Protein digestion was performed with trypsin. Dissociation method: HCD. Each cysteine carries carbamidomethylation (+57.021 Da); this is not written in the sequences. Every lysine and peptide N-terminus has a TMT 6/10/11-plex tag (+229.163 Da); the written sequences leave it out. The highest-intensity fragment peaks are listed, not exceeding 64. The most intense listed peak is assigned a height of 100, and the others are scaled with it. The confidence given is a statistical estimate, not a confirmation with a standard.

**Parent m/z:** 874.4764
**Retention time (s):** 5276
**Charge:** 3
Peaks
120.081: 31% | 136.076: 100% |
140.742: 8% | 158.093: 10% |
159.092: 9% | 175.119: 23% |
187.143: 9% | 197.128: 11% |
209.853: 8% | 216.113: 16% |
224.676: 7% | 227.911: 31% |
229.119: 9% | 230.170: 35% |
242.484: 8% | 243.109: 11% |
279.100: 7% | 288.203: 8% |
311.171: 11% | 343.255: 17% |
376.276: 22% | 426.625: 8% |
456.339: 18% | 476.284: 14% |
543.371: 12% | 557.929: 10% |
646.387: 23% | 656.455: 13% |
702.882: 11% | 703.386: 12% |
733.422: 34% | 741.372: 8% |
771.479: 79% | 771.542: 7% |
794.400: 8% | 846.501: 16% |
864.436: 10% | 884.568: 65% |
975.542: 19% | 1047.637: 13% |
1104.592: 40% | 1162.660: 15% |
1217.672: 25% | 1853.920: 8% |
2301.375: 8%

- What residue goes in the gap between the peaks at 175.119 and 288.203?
  The spacing comes out at 113.084. That corresponds to leucine or isoleucine (L/I), residue mass 113.084.

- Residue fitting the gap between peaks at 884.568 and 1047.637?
  Gap 163.069: tyrosine (Y), residue mass 163.063.

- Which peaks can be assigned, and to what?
  y1	175.12
y2	288.20
y4	476.28
y6	646.39
y7	733.42
y8	846.50
y9	975.54
y10	1104.59
y11	1217.67
b1	343.26
b2	456.34
b3	543.37
b4	656.46
b5	771.48
b6	884.57
b7	1047.64
b8	1162.66
y1-NH3	158.09
internal LD	229.12
internal NQ	243.11
internal YD	279.10
immonium Y	136.08
tag ion	230.17

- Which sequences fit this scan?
  LISLDLYDNQIEEISGLSTLR (0.99)

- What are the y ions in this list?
  y1, y2, y4, y6, y7, y8, y9, y10 and y11.

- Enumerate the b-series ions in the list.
  b1, b2, b3, b4, b5, b6, b7 and b8.

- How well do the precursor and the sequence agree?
  Computed m/z 874.4794, giving -3.4 ppm error.

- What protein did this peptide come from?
  Leucine-rich repeat-containing protein 49 (LRRC49, Q8IUZ0), residues 136 to 156.